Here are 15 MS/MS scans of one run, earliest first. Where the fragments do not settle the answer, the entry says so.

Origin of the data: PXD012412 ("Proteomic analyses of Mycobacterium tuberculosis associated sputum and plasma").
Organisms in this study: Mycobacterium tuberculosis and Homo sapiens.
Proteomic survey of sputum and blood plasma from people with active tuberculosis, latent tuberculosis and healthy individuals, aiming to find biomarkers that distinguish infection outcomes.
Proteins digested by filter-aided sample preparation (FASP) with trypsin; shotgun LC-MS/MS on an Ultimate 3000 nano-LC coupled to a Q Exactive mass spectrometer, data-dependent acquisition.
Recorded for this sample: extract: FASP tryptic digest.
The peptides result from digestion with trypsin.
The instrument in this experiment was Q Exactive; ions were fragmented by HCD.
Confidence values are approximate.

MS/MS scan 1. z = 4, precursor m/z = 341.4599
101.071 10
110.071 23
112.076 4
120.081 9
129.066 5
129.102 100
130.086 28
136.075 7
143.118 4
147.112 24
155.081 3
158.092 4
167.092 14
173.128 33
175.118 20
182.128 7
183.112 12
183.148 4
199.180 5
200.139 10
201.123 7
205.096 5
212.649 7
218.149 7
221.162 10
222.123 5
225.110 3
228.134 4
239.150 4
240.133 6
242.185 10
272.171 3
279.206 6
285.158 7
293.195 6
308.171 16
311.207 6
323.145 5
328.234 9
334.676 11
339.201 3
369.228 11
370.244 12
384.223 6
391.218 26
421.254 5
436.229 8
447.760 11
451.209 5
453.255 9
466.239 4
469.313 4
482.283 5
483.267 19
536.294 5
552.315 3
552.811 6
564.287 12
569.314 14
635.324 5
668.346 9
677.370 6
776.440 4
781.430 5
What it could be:
* LKQVLLH(cam)QQAK [70%]
* other [30%]
What each peak is: 101.071: Imm-Q | 110.071: Imm-H | 129.102: y1-H2O | 130.086: y1-NH3 | 147.112: y1 | 200.139: y2-H2O | 201.123: y2-NH3 | 218.149: y2 | 242.185: b2 | 334.676: y5 2+ | 370.244: b3 | 391.218: y6 2+ | 421.254: internal LLH(cam) | 436.229: internal LH(cam)Q | 447.760: y7 2+ | 469.313: b4 | 552.811: y9-NH3 2+ | 564.287: internal LH(cam)QQ | 668.346: y5 | 781.430: y6

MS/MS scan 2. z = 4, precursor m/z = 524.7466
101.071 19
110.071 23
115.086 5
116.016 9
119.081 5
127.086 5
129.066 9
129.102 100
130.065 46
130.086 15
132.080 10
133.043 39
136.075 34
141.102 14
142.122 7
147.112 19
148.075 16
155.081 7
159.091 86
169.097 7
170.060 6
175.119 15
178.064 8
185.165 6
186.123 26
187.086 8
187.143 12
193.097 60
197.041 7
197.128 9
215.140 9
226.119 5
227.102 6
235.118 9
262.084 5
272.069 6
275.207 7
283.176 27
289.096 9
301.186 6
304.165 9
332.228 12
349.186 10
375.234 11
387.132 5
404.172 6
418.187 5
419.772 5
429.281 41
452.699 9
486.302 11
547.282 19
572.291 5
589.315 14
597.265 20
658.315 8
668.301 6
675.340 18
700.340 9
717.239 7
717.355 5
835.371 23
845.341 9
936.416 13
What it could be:
* (cam)-YKKPEC(cam)QSDWQC(cam)PGKK [25%]
* YK(cam)KPEC(cam)QSDWQC(cam)PGKK [10%]
* other [65%]
Too few site-determining ions to place the modification firmly.
What each peak is under the best match: 101.071: Imm-Q | 129.102: y1-H2O | 130.086: y1-NH3 | 133.043: Imm-C(cam) | 136.075: Imm-Y | 147.112: y1 | 159.091: Imm-W | 193.097: a1 | 275.207: y2 | 283.176: internal PGK | 332.228: y3 | 349.186: b2 | 387.132: internal PEC(cam) | 429.281: y4 | 589.315: y5 | 597.265: b9 2+ | 700.340: y6-NH3

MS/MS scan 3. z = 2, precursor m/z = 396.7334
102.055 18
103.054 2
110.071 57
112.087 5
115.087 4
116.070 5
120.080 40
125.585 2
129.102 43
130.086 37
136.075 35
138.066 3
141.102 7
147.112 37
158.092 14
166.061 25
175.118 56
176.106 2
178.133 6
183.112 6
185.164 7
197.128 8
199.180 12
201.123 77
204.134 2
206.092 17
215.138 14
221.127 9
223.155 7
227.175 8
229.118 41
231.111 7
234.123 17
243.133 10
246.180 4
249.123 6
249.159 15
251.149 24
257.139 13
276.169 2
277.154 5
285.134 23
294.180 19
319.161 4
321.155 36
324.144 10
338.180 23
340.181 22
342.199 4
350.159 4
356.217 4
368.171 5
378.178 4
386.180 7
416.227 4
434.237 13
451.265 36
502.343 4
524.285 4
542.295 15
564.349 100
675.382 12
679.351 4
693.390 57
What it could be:
* IDVHLVP [65%]
* other [35%]
What each peak is: 110.071: Imm-H | 116.070: y1 | 197.128: y2-H2O | 201.123: a2 | 215.138: y2 | 229.118: b2 | 564.349: y5

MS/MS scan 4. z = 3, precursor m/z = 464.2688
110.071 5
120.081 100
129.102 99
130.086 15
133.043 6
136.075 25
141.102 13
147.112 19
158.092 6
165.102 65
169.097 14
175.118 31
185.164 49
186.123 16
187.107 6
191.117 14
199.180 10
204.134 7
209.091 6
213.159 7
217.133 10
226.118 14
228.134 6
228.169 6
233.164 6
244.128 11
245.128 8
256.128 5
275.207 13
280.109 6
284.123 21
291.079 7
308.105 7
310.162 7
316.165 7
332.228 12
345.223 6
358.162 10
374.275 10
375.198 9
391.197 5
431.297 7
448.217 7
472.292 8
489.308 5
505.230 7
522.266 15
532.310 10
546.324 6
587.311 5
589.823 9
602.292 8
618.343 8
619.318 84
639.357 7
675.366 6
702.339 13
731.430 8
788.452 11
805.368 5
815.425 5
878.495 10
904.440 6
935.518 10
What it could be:
* LVDKFLEDVK(cam)K [30%]
* LVDKFLED(cam)VKK [20%]
* LVDKFLE(cam)DVKK [10%]
* LVDK(cam)FLEDVKK [10%]
* other [30%]
Too few site-determining ions to place the modification firmly.
What each peak is under the best match: 120.081: Imm-F | 129.102: y1-H2O | 130.086: y1-NH3 | 147.112: y1 | 185.164: a2 | 213.159: b2 | 332.228: y2 | 358.162: internal LED | 391.197: internal DKF | 431.297: y3 | 505.230: internal FLED | 532.310: y8 2+ | 546.324: y4 | 589.823: y9 2+ | 639.357: y10 2+ | 675.366: y5 | 788.452: y6 | 935.518: y7

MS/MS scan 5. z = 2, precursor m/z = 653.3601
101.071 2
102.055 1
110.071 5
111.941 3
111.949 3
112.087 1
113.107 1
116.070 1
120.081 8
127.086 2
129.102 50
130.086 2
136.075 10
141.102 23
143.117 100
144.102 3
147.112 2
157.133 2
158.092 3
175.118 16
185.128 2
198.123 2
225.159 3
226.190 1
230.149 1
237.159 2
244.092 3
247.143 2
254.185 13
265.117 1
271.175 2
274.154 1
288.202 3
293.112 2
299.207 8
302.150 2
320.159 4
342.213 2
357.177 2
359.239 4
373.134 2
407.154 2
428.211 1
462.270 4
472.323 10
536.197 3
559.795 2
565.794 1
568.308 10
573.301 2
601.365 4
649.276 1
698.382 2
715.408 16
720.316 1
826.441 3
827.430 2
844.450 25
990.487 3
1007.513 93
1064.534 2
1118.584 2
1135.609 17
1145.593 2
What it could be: unassigned

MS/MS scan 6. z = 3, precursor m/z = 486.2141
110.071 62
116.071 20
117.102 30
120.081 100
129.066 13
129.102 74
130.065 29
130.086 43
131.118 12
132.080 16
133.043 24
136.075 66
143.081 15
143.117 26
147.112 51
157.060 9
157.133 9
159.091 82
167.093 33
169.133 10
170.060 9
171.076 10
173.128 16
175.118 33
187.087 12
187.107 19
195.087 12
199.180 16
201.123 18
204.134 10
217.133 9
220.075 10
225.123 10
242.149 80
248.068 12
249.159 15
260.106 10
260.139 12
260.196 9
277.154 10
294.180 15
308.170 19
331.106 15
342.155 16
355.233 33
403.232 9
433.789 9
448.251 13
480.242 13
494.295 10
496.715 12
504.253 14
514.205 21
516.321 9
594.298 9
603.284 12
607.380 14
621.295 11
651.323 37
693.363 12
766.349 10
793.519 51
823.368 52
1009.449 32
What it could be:
* VC(cam)STWGDFH(cam)YK [75%]
* other [25%]
What each peak is: 110.071: Imm-H | 120.081: Imm-F | 129.102: y1-H2O | 130.086: y1-NH3 | 133.043: Imm-C(cam) | 136.075: Imm-Y | 147.112: y1 | 159.091: Imm-W | 260.106: b2 | 496.715: y7-NH3 2+ | 504.253: y3 | 514.205: internal GDFH(cam) | 651.323: y4 | 766.349: y5 | 823.368: y6 | 1009.449: y7

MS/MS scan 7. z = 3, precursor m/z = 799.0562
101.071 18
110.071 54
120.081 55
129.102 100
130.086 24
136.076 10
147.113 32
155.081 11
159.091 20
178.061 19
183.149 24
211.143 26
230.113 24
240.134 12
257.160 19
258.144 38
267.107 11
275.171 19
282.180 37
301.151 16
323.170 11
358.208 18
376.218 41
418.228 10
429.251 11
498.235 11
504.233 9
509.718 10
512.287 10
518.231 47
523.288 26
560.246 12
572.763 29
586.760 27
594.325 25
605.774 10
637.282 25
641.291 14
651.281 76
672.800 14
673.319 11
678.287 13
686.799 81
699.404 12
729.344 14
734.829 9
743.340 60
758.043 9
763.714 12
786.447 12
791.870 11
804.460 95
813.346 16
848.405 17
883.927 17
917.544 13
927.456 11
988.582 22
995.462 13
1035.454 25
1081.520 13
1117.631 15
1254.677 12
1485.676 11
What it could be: unidentified

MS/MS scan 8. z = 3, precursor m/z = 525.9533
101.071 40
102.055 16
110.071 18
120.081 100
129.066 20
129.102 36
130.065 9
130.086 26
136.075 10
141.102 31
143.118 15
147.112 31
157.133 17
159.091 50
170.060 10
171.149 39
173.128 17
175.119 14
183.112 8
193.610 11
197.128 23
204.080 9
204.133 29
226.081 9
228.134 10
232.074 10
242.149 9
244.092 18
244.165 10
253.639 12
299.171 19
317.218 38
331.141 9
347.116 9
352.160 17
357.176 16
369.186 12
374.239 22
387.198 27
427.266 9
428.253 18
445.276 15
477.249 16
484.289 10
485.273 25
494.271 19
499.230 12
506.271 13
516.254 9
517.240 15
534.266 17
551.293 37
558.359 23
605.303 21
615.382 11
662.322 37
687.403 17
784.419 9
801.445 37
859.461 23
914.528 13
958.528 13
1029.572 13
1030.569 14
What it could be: unidentified

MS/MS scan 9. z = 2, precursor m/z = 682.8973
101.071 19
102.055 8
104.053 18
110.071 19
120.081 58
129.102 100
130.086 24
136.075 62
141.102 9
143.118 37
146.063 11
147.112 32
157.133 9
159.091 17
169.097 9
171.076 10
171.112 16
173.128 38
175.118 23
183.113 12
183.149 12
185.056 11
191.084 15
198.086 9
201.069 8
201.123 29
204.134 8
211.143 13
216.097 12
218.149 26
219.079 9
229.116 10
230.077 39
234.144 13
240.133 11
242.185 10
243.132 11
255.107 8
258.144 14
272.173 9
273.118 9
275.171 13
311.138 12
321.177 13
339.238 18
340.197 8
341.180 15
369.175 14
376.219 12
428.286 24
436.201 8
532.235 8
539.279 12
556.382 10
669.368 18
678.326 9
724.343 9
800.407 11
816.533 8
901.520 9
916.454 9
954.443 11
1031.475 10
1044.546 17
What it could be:
* QSGLYFIKPLKA [99%]
Modifications: none
Elemental formula: C66H105N15O16
Theoretical neutral mass: 1363.7864 Da
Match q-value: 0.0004
What each peak is: 101.071: a1 | 120.081: Imm-F | 136.075: Imm-Y | 198.086: b2-H2O | 201.123: y2-NH3 | 216.097: b2 | 218.149: y2 | 240.133: internal SGL-H2O | 255.107: b3-H2O | 258.144: internal SGL | 273.118: b3 | 339.238: internal IKP | 369.175: b4-NH3 | 428.286: y4 | 532.235: b5-NH3 | 556.382: y5 | 678.326: b6-H2O | 816.533: y7

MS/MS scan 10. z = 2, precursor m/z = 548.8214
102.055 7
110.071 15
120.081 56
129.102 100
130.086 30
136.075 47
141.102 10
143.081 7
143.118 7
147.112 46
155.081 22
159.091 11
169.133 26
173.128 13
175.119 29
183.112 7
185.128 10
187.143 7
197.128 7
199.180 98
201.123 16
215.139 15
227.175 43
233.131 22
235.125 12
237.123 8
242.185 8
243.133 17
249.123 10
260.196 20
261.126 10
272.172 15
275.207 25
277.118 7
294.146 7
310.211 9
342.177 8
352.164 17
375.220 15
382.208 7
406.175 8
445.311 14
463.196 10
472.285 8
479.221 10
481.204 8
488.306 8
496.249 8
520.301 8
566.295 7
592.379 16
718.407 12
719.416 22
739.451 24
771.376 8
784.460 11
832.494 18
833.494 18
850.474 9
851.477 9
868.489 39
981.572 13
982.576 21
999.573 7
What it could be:
* PGLNNIIDIK [99%]
Modifications: none
Elemental formula: C49H85N13O15
Theoretical neutral mass: 1095.6288 Da
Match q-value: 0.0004
What each peak is: 129.102: y1-H2O | 130.086: y1-NH3 | 147.112: y1 | 155.081: b2 | 242.185: y2-H2O | 260.196: y2 | 375.220: y3 | 382.208: b4 | 479.221: b5-NH3 | 488.306: y4 | 496.249: b5 | 981.572: y9-H2O | 999.573: y9

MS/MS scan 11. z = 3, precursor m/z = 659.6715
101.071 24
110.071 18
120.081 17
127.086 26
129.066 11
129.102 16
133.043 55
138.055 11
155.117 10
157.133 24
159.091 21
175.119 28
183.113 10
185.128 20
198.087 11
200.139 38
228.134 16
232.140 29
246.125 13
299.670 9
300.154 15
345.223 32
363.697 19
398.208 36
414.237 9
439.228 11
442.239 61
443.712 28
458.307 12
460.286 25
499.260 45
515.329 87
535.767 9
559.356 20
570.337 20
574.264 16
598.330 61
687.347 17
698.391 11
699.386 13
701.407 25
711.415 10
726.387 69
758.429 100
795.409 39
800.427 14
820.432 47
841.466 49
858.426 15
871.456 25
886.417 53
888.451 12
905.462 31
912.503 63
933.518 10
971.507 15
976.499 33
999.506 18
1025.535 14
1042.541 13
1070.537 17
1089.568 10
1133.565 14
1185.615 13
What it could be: unidentified

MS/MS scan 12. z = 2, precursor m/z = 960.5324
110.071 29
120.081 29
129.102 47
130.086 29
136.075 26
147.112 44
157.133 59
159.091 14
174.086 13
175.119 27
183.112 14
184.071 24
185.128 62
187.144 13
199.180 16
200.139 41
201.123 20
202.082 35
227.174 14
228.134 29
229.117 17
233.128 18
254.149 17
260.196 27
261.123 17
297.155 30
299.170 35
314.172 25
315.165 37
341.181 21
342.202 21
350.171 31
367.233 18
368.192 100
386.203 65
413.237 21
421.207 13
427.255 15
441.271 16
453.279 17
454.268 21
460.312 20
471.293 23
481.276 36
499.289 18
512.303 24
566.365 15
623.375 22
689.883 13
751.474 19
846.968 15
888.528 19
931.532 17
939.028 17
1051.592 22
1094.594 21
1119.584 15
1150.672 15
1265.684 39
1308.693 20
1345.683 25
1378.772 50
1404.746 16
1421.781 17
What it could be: not identified

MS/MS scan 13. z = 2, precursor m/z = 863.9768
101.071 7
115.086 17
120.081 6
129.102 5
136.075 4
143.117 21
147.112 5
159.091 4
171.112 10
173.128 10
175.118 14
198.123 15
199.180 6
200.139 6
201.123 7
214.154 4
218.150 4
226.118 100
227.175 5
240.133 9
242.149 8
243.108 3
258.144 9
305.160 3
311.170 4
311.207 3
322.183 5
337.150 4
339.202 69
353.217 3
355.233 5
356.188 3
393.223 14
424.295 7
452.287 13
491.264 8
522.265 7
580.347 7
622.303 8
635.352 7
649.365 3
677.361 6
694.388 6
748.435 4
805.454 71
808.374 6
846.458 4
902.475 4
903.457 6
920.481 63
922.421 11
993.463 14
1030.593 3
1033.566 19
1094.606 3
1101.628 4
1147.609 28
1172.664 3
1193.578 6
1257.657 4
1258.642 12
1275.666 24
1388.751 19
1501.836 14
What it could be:
* PQLLQNIN(deam)GIIEAFR [99%]
Modifications: deamidation on N8
Elemental formula: C78H127N21O23
Theoretical neutral mass: 1725.9414 Da
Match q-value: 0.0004
What each peak is: 101.071: Imm-Q | 120.081: Imm-F | 143.117: internal GI-CO | 171.112: internal GI | 175.118: y1 | 198.123: a2 | 199.180: internal LL-CO | 214.154: internal QL-CO | 226.118: b2 | 227.175: internal LL | 242.149: internal QL | 243.108: internal QN | 305.160: y2-NH3 | 311.207: a3 | 322.183: y2 | 339.202: b3 | 355.233: internal QLL | 393.223: y3 | 452.287: b4 | 522.265: y4 | 580.347: b5 | 635.352: y5 | 677.361: b6-NH3 | 694.388: b6 | 748.435: y6 | 805.454: y7 | 902.475: y8-H2O | 903.457: y8-NH3 | 920.481: y8 | 1033.566: y9 | 1147.609: y10 | 1257.657: y11-H2O | 1258.642: y11-NH3 | 1275.666: y11 | 1388.751: y12 | 1501.836: y13

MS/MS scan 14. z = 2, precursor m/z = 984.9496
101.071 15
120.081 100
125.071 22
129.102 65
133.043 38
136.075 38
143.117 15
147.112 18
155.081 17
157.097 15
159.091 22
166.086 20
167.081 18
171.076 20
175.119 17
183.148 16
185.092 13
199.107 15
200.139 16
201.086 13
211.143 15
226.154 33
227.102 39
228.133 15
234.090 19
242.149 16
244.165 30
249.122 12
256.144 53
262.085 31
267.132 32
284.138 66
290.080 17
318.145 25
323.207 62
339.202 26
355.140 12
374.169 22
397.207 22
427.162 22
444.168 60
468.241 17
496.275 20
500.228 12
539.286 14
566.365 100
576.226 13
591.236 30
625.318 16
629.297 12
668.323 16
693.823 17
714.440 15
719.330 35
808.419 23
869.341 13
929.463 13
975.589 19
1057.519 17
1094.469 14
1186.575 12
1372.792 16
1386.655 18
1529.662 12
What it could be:
* GVPWC(cam)FKPLQEAEC(cam)TF [75%]
* other [25%]
What each peak is: 101.071: Imm-Q | 120.081: Imm-F | 129.102: a2 | 133.043: Imm-C(cam) | 157.097: b2 | 159.091: Imm-W | 166.086: y1 | 226.154: a3 | 249.122: y2-H2O | 267.132: y2 | 339.202: internal PLQ | 427.162: y3 | 444.168: internal PWC(cam) | 468.241: internal PLQE | 591.236: internal PWC(cam)F | 668.323: internal PLQEAE | 719.330: internal PWC(cam)FK | 1094.469: y9 | 1529.662: y12

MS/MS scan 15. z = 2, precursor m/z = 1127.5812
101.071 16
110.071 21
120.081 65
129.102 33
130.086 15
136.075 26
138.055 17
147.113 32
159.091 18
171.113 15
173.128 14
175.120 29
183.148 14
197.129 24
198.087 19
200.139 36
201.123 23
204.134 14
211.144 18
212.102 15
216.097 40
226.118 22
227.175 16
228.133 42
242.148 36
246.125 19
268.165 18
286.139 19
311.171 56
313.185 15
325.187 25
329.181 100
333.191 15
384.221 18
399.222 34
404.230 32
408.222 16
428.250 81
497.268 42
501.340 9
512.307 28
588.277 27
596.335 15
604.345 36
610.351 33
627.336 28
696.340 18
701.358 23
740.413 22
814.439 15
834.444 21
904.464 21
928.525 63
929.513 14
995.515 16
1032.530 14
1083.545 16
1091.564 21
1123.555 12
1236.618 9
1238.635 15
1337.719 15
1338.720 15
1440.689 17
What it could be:
* (carb)-ATLVC(cam)LISDFYPGAVTVAWK [90%]
Modifications: carbamylation on the N-terminus and carbamidomethylation on C5
Elemental formula: C105H160N24O29S
Theoretical neutral mass: 2253.1504 Da
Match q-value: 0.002
What each peak is: 120.081: Imm-F | 129.102: y1-H2O | 130.086: y1-NH3 | 136.075: Imm-Y | 147.113: y1 | 159.091: Imm-W | 171.113: internal AV | 173.128: internal IS-CO | 198.087: b2-H2O | 201.123: internal IS | 216.097: b2 | 226.118: internal PGA | 227.175: internal LI | 228.133: internal GAV | 311.171: b3-H2O | 325.187: internal PGAV | 329.181: b3 | 333.191: y2 | 404.230: y3 | 428.250: b4 | 588.277: b5 | 604.345: y5 | 701.358: b6 | 814.439: b7 | 928.525: y9 | 1238.635: y11 | 1440.689: y13